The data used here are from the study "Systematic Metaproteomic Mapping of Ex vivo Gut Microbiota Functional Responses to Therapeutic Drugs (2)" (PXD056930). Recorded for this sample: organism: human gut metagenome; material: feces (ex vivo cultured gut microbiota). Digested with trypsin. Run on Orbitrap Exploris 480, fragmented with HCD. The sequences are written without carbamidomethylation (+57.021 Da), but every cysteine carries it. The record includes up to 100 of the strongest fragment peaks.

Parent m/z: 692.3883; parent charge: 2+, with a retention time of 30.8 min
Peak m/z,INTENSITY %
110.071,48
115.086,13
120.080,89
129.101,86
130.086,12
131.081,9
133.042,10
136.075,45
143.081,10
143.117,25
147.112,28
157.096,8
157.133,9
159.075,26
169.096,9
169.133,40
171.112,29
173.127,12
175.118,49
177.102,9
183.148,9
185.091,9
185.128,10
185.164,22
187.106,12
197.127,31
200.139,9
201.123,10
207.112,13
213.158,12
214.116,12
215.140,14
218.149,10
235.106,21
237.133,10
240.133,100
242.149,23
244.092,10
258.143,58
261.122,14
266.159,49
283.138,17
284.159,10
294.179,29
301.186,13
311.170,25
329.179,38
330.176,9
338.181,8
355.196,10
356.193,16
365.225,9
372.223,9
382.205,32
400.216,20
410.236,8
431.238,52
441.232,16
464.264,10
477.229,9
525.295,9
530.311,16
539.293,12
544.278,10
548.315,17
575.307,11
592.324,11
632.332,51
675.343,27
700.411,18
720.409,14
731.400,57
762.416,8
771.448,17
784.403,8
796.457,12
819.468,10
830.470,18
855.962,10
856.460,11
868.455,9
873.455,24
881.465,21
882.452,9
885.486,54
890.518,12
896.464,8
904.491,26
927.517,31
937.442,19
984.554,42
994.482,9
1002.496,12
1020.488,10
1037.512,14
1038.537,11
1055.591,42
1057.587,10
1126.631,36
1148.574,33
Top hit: ASVAAVNAGLVHKF 0.99
Modified residues: none; Formula: C63H102N18O17; Precursor mass error: -3.6 ppm; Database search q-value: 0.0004; Neutral mass: 1382.762 Da; Order not shown by the fragments: A1-S2, G9-L10, K13-F14
Peak identities: 294.179: y2, 431.238: y3, 530.311: y4, 700.411: y6, 771.448: y7, 885.486: y8, 984.554: y9, 1055.591: y10, 1126.631: y11, 159.075: b2, 258.143: b3, 329.179: b4, 400.216: b5, 868.455: y8-17, 240.133: b3-18, 311.170: b4-18, 382.205: b5-18, 131.081: a2, 301.186: a4, 372.223: a5, 242.149: int. VAA, 356.193: int. AAVN, 365.225: int. VHK, 110.071: immonium H, 120.080: immonium F